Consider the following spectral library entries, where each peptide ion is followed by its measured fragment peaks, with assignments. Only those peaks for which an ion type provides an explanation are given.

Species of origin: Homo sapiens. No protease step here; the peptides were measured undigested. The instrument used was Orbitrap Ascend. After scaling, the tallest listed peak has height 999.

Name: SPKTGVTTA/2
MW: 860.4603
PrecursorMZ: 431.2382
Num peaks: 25
157.097 327 a2
173.092 136 y2-18
175.108 124 int. TT-28
185.092 273 b2
191.103 841 y2
203.103 130 int. TT
226.155 160 int. PK
295.178 88 b3-18
313.188 290 b3
327.186 120 b7-18^2+
336.190 85 b7^2+
359.194 134 int. TGVT
391.218 55 y4
396.225 92 b4-18
414.235 57 b4
453.246 55 b5-18
471.257 119 b5
483.291 81 int. PKTGV
542.330 103 a6
552.316 106 b6-18
570.325 868 b6
653.362 730 b7-18
671.373 999 b7
677.380 155 y7
754.407 600 b8-18
Posterior probability: 99%

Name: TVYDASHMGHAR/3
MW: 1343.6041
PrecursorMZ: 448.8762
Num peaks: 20
110.071 64 Imm-H
136.076 89 Imm-Y
173.129 612 a2
175.119 59 y1
183.113 21 b2-18
201.124 72 b2
225.098 22 int. SH
246.156 22 y2
251.102 42 int. YD-28
279.097 53 int. YD
296.136 26 int. ASH
354.672 99 y6^2+
398.188 93 y7^2+
440.236 131 y4
564.239 33 y10-17^2+
571.277 233 y5
708.337 134 y6
795.367 84 y7
866.405 357 y8
1144.496 999 y10
Posterior probability: 99%

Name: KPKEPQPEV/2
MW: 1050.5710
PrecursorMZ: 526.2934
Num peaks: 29
199.108 64 int. EP-28
226.119 44 int. PQ
226.155 52 b2
227.103 210 int. EP
229.118 90 y2-18
326.172 50 y3-18
344.182 445 y3
346.194 15 b6-17^2+
354.251 14 b3
458.748 25 b8-18^2+
462.246 32 y8^2+
465.282 36 b4-18
483.256 13 int. KEPQ
483.293 39 b4
517.288 58 parent-18^2+
552.269 13 y5-17
569.296 35 y5
580.310 29 int. PKEPQ
690.396 56 b6-18
691.380 79 b6-17
708.404 642 b6
788.432 40 b7-17
805.456 102 b7
826.431 63 y7
906.508 101 a8
917.475 140 b8-17
923.485 280 y8
934.502 580 b8
1051.581 999 parent
Posterior probability: 99%

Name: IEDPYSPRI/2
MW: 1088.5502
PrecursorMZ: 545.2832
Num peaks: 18
136.076 15 Imm-Y
185.092 19 int. SP
213.087 11 int. DP
215.139 224 a2
243.134 150 b2
245.077 11 int. ED
358.161 110 b3
368.229 11 y3-17
385.256 56 y3
472.288 91 y4
635.351 98 y5
715.375 11 y6-17
732.404 999 y6
829.419 12 y7-18
830.410 10 y7-17
847.431 559 y7
958.461 23 b8
976.474 170 y8
Posterior probability: 99%